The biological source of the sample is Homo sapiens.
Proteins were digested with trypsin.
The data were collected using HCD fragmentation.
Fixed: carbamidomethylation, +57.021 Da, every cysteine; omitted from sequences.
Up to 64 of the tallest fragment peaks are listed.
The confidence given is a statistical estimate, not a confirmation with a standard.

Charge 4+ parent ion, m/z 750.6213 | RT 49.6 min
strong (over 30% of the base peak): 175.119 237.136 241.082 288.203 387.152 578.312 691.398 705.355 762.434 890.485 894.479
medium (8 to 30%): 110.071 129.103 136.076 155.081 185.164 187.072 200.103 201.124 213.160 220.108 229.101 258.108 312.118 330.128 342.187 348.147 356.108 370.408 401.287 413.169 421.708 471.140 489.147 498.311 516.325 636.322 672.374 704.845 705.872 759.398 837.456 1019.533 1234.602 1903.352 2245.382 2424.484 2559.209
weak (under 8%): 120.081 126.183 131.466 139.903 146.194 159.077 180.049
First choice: VHPMILAQEEDDVLGEEAQGSPHDIIR selected as M+1, 0.90
Modifications: none
Molecular formula: C128H204N36O45S
Calculated mass: 2997.4502 Da
Protein match: Methyltransferase-like protein 22 (METTL22, Q9BUU2)
Protein positions: 144-170
Species: Homo sapiens
Precursor neutral mass: 2998.456 Da (M+1 peak)
What each peak is:
| m/z | ion |
|---|---|
| 110.071 | immonium H |
| 159.077 | GE-CO internal |
| 175.119 | y1 |
| 185.164 | VL-CO internal |
| 187.072 | GE internal |
| 200.103 | AQ internal |
| 213.160 | VL internal |
| 229.101 | PM internal |
| 237.136 | b2 |
| 258.108 | QE internal |
| 288.203 | y2 |
| 330.128 | DDV internal |
| 342.187 | PMI internal |
| 387.152 | QEE internal |
| 401.287 | y3 |
| 489.147 | EEDD internal |
| 578.312 | b5 |
| 691.398 | b6 |
| 704.845 | y13(2+) |
| 762.434 | b7 |
| 837.456 | y7 |
| 890.485 | b8 |
| 894.479 | y8 |
| 1019.533 | b9 |